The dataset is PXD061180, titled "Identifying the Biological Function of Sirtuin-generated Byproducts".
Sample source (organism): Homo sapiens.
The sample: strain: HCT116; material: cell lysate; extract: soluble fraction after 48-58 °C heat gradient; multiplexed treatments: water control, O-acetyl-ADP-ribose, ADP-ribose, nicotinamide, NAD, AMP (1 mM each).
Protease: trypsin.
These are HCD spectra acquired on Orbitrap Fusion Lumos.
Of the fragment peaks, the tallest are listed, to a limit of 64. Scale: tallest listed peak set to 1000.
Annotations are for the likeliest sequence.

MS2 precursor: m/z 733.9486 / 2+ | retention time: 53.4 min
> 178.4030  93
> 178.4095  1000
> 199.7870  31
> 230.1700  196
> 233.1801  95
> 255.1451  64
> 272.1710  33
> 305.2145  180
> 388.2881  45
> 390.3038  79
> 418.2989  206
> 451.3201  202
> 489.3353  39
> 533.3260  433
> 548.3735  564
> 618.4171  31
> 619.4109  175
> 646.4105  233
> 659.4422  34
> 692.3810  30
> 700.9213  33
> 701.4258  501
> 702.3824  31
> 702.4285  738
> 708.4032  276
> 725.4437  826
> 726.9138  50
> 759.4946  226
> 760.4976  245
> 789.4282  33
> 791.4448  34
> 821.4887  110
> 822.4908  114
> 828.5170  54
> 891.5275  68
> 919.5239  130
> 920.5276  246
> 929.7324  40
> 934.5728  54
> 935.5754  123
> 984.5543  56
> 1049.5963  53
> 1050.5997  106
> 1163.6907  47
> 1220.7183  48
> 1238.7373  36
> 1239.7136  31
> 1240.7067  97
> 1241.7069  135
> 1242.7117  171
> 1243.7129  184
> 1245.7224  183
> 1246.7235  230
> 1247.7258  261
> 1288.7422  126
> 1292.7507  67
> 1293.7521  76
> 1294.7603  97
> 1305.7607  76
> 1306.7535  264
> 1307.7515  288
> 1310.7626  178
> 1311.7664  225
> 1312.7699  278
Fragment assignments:
- 548.3735: y2
- 533.3260: b2
- 708.4032: y3
- 646.4105: b3
- 759.4946: b4
- 418.2989: b1
- 451.3201: y1
- 305.2145: tag ion
- 919.5239: b5
- 822.4908: y4 M+1
- 821.4887: y4
- 390.3038: a1
- 891.5275: a5
- 934.5728: y5
- 1049.5963: y6
- 618.4171: a3
What it could be:
- (+304.21)-LDIIC(+57.02)PK(+304.21) [secure]
Theoretical neutral mass: 1465.8824 Da | Error: +0.2 ppm | Explained intensity: 27% | Backbone bonds with an ion: 6 of 6 | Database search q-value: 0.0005 | Taxon: Homo sapiens | Precursor neutral mass: 1465.883 Da